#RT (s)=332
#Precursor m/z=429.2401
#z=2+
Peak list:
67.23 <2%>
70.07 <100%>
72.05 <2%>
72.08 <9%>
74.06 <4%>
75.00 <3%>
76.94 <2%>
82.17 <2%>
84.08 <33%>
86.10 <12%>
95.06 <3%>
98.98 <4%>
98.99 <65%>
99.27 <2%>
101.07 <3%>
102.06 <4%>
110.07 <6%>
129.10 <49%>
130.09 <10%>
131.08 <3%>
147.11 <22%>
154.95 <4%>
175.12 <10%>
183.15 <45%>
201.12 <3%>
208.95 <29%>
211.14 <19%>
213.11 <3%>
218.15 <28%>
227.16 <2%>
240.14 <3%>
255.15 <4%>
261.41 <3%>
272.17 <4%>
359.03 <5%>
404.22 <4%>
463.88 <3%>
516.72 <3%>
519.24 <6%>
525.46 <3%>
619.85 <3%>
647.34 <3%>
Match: PLKDGEAK - 0.99
Mods: none; Matched intensity: 64%; Backbone bonds with an ion: 5 of 7; Source protein: V-type proton ATPase catalytic subunit A (ATP6V1A, P38606); Measured neutral mass: 856.466 Da; Residues whose order the peaks leave open: P1-L2, G5-E6
Assigned peaks: 147.11 = y1 +K, 218.15 = y2 +A, 404.22 = y4 +GE, 519.24 = y5 +D, 647.34 = y6 +K, 211.14 = b2 +PL, 129.10 = y1-18, 130.09 = y1-17, 201.12 = y2-17, 183.15 = a2, 70.07 = imm. P, 84.08 = imm. K-17, 86.10 = imm. L/I, 102.06 = imm. E

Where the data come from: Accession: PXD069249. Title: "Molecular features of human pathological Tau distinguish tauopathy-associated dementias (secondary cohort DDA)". The sample was prepared from Homo sapiens. Sample conditions: material: brain tissue, Brodmann area 39; extract: sarkosyl-insoluble fraction; clinical group: progressive supranuclear palsy. Digestion protease: trypsin. Peptides were fragmented with HCD and the spectra were recorded on Q Exactive HF.